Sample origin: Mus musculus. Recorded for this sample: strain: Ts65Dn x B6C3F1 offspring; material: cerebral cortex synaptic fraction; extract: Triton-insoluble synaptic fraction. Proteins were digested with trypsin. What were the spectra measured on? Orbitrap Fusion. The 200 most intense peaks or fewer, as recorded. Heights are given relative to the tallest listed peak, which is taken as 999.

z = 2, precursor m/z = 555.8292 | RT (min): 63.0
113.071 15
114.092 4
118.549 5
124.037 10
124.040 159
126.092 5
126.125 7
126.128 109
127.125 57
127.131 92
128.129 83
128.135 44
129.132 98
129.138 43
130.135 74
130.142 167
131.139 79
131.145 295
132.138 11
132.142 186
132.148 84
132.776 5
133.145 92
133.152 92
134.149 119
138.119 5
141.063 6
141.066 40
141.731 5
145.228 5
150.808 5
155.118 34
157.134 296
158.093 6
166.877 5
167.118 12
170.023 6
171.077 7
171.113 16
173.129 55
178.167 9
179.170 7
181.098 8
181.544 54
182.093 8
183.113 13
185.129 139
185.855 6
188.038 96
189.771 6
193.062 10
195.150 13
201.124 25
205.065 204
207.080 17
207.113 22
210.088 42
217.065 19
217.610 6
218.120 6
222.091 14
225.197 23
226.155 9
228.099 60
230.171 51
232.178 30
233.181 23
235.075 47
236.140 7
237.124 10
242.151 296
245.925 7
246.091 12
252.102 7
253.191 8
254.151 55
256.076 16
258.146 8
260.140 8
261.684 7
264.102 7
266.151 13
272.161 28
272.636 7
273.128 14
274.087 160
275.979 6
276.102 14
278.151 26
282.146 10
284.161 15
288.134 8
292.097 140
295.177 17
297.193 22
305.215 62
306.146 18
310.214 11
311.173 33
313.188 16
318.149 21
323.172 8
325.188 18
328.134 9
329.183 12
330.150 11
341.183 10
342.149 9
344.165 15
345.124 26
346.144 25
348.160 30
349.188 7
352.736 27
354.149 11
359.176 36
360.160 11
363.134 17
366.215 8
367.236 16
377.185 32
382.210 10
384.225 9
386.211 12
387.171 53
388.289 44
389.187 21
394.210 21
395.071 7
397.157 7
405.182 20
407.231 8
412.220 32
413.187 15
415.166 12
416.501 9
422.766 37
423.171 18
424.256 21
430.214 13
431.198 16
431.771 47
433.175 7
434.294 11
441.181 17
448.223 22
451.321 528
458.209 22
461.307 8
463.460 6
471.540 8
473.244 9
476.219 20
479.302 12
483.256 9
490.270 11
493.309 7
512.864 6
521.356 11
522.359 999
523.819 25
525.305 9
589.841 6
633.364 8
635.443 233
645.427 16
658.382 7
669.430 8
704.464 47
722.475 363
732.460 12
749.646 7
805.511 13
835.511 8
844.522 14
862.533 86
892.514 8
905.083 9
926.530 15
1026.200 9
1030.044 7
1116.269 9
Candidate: AIGM[Oxidation]SLAK[TMTpro] (very high)
Molecular formula: C42[13C]7H88N10[15N]2O14S; Calculated mass: 1109.6439 Da; Matched intensity: 74%; Bonds covered: 6 of 7; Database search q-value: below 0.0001; Neutral mass: 1109.644 Da; Order not fixed by the main ion series: A1-I2
Assignments: tag reporter = 126.13, tag reporter = 126.13, tag reporter = 127.13, tag reporter = 127.13, tag reporter = 128.13, tag reporter = 128.14, tag reporter = 129.13, tag reporter = 129.14, tag reporter = 130.14, tag reporter = 130.14, tag reporter = 131.14, tag reporter = 131.15, tag reporter = 132.14, tag reporter = 132.14, tag reporter = 132.15, tag reporter = 133.15, tag reporter = 133.15, tag reporter = 134.15, a2+ = 157.13, b2-H2O+ = 167.12, internal IG = 171.11, internal SL-CO = 173.13, internal SL-H2O = 183.11, b2+ = 185.13, internal SL = 201.12, internal GM[Oxidation] = 205.07, internal M[Oxidation]S-CO = 207.08, internal M[Oxidation]S-H2O = 217.07, internal M[Oxidation]S = 235.08, b3+ = 242.15, internal SLA-H2O = 254.15, internal SLA = 272.16, internal GM[Oxidation]S-H2O = 274.09, internal GM[Oxidation]S = 292.10, cleaved tag = 305.22, internal IGM[Oxidation] = 318.15, b4-CH4SO+ = 325.19, internal M[Oxidation]SL-H2O = 330.15, internal M[Oxidation]SL = 348.16, y4-H2O++ = 352.74, b4+ = 389.19, internal IGM[Oxidation]S = 405.18, b5-CH4SO+ = 412.22, y1-NH3+ = 434.29, a5+ = 448.22, y1+ = 451.32, b5-H2O+ = 458.21, b5+ = 476.22, y2+ = 522.36, b6-CH4SO+ = 525.31, y3+ = 635.44, y4-H2O+ = 704.46, y4+ = 722.48, y5-CH4SO+ = 805.51, y6-CH4SO+ = 862.53, y6+ = 926.53